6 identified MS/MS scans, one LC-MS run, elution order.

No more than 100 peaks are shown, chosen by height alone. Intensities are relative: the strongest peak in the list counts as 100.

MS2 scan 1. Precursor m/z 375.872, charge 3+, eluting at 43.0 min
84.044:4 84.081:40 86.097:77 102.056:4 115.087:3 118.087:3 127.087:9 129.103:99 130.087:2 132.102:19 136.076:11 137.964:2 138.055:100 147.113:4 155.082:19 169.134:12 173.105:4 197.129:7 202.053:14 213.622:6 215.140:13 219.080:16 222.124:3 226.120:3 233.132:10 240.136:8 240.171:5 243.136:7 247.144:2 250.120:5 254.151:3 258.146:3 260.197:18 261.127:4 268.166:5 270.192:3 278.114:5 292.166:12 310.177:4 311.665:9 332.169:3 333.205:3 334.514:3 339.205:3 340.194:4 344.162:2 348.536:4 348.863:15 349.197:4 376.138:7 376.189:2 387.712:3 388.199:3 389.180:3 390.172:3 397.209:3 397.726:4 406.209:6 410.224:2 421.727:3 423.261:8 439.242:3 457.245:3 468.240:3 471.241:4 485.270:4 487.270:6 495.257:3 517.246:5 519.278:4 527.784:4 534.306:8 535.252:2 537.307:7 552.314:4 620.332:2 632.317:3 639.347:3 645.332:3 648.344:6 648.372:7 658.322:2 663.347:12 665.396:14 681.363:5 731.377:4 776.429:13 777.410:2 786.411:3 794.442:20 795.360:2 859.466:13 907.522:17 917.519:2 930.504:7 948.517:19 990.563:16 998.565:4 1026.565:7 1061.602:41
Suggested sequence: AM[Oxidation]LEKNYKL
Match probability: 0.99
Marked peaks:
84.044: imm(E-H2O)
84.081: imm(K-NH3)
86.097: imm(L/I)
102.056: imm(E)
132.102: y1
136.076: imm(Y)
155.082: b2-CH4SO
219.080: b2
260.197: y2
268.166: b3-CH4SO
332.169: b3
333.205: y5^2+
390.172: internal M[Oxidation]LE
397.209: b4-CH4SO
397.726: y6^2+
406.209: internal KNY
423.261: y3
485.270: internal LEKN
519.278: y8-NH3^2+
527.784: y8^2+
534.306: internal KNYK
535.252: internal EKNY
537.307: y4
639.347: b6-CH4SO
648.372: y5-NH3
665.396: y5
776.429: y6-H2O
777.410: y6-NH3
794.442: y6
907.522: y7
930.504: b8-CH4SO
990.563: y8-CH4SO

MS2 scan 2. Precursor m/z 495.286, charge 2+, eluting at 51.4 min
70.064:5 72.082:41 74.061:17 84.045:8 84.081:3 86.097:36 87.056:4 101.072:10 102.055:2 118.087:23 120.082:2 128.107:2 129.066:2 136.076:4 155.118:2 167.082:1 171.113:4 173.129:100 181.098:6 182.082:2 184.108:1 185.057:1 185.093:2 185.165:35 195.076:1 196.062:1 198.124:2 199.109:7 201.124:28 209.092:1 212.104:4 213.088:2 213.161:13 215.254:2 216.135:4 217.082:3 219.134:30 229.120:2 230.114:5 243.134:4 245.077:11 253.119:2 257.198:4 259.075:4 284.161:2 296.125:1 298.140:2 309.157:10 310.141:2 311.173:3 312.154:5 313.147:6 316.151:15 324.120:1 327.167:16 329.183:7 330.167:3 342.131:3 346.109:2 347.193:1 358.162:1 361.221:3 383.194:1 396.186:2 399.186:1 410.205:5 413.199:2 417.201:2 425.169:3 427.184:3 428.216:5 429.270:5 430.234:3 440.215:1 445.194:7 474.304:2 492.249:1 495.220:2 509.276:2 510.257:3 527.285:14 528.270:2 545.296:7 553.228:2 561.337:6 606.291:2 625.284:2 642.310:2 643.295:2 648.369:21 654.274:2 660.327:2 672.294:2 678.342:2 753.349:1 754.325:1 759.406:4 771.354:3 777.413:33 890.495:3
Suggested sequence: VLESSIRSV
Match probability: 0.99
Marked peaks:
72.082: imm(V)
84.045: imm(E-H2O)
86.097: imm(L/I)
102.055: imm(E)
118.087: y1
185.165: a2
213.161: b2
312.154: internal LES-H2O
330.167: internal LES
361.221: y3
417.201: internal LESS
474.304: y4
561.337: y5
648.369: y6
759.406: y7-H2O
777.413: y7
890.495: y8

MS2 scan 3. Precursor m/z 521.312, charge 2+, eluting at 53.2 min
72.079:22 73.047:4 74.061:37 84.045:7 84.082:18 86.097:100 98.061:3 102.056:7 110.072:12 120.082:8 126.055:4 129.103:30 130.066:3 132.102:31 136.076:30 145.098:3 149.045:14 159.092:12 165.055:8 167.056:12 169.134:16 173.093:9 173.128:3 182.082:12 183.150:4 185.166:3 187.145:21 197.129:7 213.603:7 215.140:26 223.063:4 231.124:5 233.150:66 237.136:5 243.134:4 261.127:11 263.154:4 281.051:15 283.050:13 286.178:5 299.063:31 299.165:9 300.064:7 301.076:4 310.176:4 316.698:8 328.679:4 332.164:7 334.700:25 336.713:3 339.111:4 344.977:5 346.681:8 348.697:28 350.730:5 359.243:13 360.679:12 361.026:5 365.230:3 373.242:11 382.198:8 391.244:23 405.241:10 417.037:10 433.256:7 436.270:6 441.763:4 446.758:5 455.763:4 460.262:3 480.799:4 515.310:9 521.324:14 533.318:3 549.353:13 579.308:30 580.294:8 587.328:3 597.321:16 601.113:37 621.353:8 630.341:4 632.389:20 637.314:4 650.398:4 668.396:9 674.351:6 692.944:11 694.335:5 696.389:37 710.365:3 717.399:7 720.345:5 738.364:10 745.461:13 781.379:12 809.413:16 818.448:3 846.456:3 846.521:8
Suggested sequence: M[Oxidation]LAKHVITL
Match probability: 0.99
Marked peaks:
72.079: imm(V)
74.061: imm(T)
84.082: imm(K-NH3)
86.097: imm(L/I)
110.072: imm(H)
132.102: y1
197.129: b2-CH4SO
215.140: y2-H2O
233.150: y2
261.127: b2
299.165: b5^2+
332.164: b3
348.697: b6^2+
365.230: internal KHV
405.241: b7^2+
436.270: internal AKHV
446.758: b8-H2O^2+
455.763: b8^2+
460.262: b4
533.318: b5-CH4SO
579.308: b5-H2O
580.294: b5-NH3
597.321: b5
632.389: b6-CH4SO
668.396: a6
696.389: b6
846.521: b8-CH4SO

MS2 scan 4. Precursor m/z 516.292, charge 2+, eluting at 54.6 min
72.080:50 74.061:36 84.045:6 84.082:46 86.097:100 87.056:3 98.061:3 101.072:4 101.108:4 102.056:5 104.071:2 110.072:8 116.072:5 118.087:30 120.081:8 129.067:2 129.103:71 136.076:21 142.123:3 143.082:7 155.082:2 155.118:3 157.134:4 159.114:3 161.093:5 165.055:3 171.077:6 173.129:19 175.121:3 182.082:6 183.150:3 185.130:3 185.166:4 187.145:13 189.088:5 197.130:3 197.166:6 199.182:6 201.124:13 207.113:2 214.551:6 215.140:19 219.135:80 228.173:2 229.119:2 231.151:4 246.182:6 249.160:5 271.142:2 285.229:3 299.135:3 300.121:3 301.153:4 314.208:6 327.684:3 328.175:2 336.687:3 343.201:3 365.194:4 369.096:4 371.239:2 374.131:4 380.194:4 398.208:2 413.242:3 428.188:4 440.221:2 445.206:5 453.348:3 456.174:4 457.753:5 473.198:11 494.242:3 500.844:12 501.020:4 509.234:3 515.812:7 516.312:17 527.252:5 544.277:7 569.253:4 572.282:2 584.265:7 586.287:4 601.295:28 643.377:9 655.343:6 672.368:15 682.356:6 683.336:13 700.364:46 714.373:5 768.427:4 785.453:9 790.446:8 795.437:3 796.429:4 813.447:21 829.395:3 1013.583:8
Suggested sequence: KVDSNGVITV
Match probability: 0.99
Marked peaks:
72.080: imm(V)
74.061: imm(T)
84.082: imm(K-NH3)
86.097: imm(L/I)
87.056: imm(N)
101.108: a1
118.087: y1
187.145: internal IT-CO
197.130: internal IT-H2O
201.124: y2-H2O
215.140: internal IT
219.135: y2
228.173: b2
271.142: internal NGV
301.153: b6^2+
314.208: y3-H2O
343.201: b3
374.131: internal DSNG
457.753: b9^2+
527.252: b5-NH3
544.277: b5
584.265: b6-NH3
601.295: b6
672.368: y7-NH3
682.356: b7-H2O
683.336: b7-NH3
700.364: b7
785.453: a8
795.437: b8-H2O
796.429: b8-NH3
813.447: b8

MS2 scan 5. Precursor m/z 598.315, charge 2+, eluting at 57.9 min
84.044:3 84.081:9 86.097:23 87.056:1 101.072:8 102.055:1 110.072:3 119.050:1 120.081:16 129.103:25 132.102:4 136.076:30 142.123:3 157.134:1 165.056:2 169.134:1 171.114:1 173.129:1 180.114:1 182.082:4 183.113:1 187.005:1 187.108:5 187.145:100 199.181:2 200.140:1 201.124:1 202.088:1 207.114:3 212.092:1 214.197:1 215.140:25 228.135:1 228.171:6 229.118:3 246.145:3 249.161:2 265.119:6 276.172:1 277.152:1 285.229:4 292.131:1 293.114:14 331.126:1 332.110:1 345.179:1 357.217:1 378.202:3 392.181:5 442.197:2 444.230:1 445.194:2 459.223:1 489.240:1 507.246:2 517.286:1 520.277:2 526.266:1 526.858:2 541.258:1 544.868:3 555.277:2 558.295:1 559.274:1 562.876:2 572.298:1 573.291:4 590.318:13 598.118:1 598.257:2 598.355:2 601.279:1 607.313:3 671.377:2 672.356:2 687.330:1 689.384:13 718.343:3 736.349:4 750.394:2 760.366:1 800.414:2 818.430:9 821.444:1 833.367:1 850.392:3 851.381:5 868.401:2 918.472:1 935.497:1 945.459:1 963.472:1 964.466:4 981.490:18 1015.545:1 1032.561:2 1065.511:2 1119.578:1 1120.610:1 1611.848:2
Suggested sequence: TLYEVKSENL
Match probability: 0.99
Marked peaks:
84.044: imm(E-H2O)
84.081: imm(K-NH3)
86.097: imm(L/I)
87.056: imm(N)
102.055: imm(E)
132.102: y1
136.076: imm(Y)
187.145: a2
215.140: b2
228.135: y2-H2O
228.171: internal VK
229.118: y2-NH3
246.145: y2
265.119: internal YE-CO
293.114: internal YE
331.126: internal SEN
345.179: internal KSE
378.202: b3
392.181: internal YEV
445.194: y4-NH3
459.223: internal KSEN
489.240: b4-H2O
507.246: b4
520.277: internal YEVK
573.291: y5-NH3
590.318: y5
671.377: y6-H2O
672.356: y6-NH3
689.384: y6
800.414: y7-H2O
818.430: y7
821.444: b7
963.472: y8-H2O
964.466: y8-NH3
981.490: y8

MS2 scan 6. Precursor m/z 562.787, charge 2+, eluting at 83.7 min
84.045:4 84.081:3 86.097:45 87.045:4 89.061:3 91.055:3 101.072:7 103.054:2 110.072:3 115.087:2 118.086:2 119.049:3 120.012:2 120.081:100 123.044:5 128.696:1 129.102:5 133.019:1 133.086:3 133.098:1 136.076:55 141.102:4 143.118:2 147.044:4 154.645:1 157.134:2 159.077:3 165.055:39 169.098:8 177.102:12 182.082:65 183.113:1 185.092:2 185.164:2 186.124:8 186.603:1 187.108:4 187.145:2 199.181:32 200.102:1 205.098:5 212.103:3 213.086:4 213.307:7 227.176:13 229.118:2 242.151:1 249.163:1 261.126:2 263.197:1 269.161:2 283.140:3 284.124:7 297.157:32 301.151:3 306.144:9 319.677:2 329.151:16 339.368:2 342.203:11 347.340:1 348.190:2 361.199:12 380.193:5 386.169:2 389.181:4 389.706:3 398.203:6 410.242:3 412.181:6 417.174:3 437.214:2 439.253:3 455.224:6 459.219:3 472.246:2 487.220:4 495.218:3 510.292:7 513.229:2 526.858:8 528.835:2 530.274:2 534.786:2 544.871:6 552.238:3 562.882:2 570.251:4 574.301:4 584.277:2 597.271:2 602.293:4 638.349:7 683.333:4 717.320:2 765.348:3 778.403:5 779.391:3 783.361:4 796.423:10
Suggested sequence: LLDPAQTGFY
Match probability: 0.99
Marked peaks:
84.045: imm(Q-NH3)
86.097: imm(L/I)
101.072: imm(Q)
120.081: imm(F)
136.076: imm(Y)
141.102: internal PA-CO
159.077: internal TG
169.098: internal PA
177.102: internal GF-CO
182.082: y1
185.092: internal DP-CO
199.181: a2
200.102: internal AQ
205.098: internal GF
213.086: internal DP
227.176: b2
229.118: internal LD
283.140: internal AQT-H2O
284.124: internal DPA
297.157: internal PAQ
301.151: internal AQT
306.144: internal TGF
329.151: y2
342.203: b3
386.169: y3
398.203: internal PAQT
412.181: internal DPAQ
439.253: b4
455.224: internal PAQTG
487.220: y4
510.292: b5
597.271: y5-H2O
602.293: internal PAQTGF
638.349: b6
765.348: y7-H2O
778.403: b8-H2O
779.391: b8-NH3
783.361: y7
796.423: b8

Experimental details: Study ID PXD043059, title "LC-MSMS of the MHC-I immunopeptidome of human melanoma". The sample was obtained from Homo sapiens. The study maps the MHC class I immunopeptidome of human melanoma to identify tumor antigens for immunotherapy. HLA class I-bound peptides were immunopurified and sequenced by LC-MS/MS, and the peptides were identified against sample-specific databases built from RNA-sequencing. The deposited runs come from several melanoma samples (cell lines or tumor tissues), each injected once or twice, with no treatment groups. Sample conditions: extract: MHC class I immunoprecipitated peptides. Digestion enzyme: none used. Data were collected on orbitrap.